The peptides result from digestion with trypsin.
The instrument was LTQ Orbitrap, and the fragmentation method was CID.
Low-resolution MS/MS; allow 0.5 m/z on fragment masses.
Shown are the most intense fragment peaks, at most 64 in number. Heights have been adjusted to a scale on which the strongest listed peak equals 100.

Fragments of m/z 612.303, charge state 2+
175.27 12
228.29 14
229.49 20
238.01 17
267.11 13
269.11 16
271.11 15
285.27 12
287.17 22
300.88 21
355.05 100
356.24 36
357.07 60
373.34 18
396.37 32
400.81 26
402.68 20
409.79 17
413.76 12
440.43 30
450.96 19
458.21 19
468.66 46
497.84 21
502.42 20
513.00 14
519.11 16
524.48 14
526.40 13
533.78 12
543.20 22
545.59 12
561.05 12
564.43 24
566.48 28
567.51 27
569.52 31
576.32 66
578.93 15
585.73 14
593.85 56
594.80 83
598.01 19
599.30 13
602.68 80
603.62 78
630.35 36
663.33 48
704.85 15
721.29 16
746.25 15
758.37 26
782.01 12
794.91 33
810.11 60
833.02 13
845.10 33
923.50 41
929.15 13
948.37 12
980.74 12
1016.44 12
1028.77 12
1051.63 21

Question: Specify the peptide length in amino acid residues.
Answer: Number of residues: 12.

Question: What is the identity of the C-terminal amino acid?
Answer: Lysine, K.

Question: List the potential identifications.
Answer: {"ATGALFSGQDEK": "very strong"}

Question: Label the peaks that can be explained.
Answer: y5 (576.32), y7 (810.11), y6 (663.33), y8 (923.50), b7-H2O (630.35), b5-H2O (396.37), y9++ (497.84), y10 (1051.63), y4 (519.11), y10++ (526.40), b10 (948.37)

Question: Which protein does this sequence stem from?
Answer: Formate acetyltransferase (C8U37_10680, A0A2T5IM95), residues 608 to 619.

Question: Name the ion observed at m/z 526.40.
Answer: m/z 526.40 corresponds to y10++, i.e. the last 10 residues (GALFSGQDEK), charge 2+.

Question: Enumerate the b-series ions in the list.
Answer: b10.